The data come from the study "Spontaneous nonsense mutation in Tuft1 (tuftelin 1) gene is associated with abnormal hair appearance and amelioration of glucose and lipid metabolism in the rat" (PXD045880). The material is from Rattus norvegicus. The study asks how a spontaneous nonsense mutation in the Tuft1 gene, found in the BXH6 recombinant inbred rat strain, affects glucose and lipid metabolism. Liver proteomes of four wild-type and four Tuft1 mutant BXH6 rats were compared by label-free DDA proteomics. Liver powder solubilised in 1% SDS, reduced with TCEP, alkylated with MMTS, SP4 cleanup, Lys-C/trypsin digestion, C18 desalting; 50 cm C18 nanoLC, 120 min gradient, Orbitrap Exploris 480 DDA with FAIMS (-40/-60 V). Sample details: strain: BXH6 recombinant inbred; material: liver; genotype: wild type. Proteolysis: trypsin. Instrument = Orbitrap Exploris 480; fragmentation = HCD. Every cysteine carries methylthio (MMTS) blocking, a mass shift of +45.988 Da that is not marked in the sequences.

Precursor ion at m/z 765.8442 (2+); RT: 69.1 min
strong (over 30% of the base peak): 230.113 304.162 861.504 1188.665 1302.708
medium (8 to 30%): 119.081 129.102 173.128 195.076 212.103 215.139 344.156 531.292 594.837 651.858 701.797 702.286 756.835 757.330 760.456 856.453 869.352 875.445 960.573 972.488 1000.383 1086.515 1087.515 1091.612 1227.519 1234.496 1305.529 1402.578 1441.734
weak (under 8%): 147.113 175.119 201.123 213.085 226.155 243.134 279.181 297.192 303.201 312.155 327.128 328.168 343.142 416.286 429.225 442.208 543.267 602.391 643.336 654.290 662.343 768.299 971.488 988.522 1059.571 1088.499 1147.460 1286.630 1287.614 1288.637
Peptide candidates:
* KPASFMTSICDER - 99%
Formula: C63H103N17O21S3 | Mass error: +4.0 ppm | Explained intensity: 26% | Bond coverage: 9 of 12 | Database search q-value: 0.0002 | Taxon: Rattus norvegicus | Precursor neutral mass: 1529.674 Da | Order not fixed by the main ion series: S8-D11
Ions assigned: 175.12 y1; 226.16 b2; 279.18 b3-H2O; 297.19 b3; 304.16 y2; 531.29 b5; 701.80 y12++; 756.84 precursor-H2O++; 757.33 precursor-NH3++; 768.30 y6; 869.35 y7; 1000.38 y8; 1147.46 y9; 1227.52 b11; 1234.50 y10; 1305.53 y11; 1402.58 y12
Likely also present: TQNPMVTGTSVLGVK (2+), giving 147.11 y1; 230.11 b2; 303.20 y3; 344.16 b3; 416.29 y4; 602.39 y6; 760.46 y8; 861.50 y9; 960.57 y10; 1091.61 y11; 1188.67 y12; 1302.71 y13